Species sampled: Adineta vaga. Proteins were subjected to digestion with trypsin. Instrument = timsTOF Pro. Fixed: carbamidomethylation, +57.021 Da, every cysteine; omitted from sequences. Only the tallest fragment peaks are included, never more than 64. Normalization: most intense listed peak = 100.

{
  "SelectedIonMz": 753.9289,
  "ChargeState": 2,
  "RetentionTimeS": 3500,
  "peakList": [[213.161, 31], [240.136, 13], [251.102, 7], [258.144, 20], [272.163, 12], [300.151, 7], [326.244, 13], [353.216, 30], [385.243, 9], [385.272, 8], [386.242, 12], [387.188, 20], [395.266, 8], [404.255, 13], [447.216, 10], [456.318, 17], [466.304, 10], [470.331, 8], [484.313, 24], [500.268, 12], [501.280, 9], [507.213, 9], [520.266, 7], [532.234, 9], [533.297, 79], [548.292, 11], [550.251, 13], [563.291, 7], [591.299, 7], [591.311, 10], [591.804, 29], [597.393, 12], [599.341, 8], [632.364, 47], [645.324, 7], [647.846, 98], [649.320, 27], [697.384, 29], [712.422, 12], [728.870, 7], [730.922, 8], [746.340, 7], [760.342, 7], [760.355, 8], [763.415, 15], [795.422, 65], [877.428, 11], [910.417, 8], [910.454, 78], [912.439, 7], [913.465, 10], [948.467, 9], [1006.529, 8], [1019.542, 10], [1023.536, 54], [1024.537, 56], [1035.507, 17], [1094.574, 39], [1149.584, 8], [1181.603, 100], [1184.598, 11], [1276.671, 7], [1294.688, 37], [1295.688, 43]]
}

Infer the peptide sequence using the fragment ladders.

Precursor neutral mass is 1505.843 Da (m/z 753.9289, charge state 2+).

y series, C-terminal end first, starting from the mass of water plus a proton (19.018):
y 404.255: +385.237 = an open gap
y 533.297: +129.042 = E
y 632.364: +99.067 = V
y 795.422: +163.058 = Y
y 910.454: +115.032 = D
y 1023.536: +113.082 = L/I
y 1094.574: +71.038 = A
y 1181.603: +87.029 = S
y 1294.688: +113.085 = L/I
Whole peptide (MH+) minus the last y ion: 212.16 = tentatively L/I + V, order unknown

The b ions, taken from the N-terminus, build up from a proton (1.007):
b2 213.161: +212.154 = tentatively L/I + V, order unknown
b3 326.244: +113.083 = L/I
b5 484.313: +158.069 = tentatively A + S, or G + T, order unknown
b6 597.393: +113.080 = L/I
b7 712.422: +115.029 = D

Together the steps give [212.154]LSALDYVE[385.237], with each open stretch written as its mass. Read L as L or I.

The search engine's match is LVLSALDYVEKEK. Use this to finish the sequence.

212.154 = LV (calculated 212.152)
385.237 = KEK (calculated 385.233)
Calculated mass 1505.834 Da; observed 1505.843 Da.

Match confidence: firm, 99%
Annotated peaks: 213.161 is b2 | 258.144 is y2-H2O | 272.163 is LSA internal | 326.244 is b3 | 385.243 is LSAL internal | 386.242 is y3-H2O | 387.188 is EKE internal | 395.266 is b4-H2O | 404.255 is y3 | 447.216 is y7-NH3++ | 456.318 is a5 | 466.304 is b5-H2O | 484.313 is b5 | 533.297 is y4 | 591.311 is y10++ | 597.393 is b6 | 632.364 is y5 | 647.846 is y11++ | 697.384 is y12++ | 712.422 is b7 | 795.422 is y6 | 910.454 is y7 | 1006.529 is y8-NH3 | 1023.536 is y8 | 1024.537 is y8 M+1 | 1094.574 is y9 | 1181.603 is y10 | 1276.671 is y11-H2O | 1294.688 is y11 | 1295.688 is y11 M+1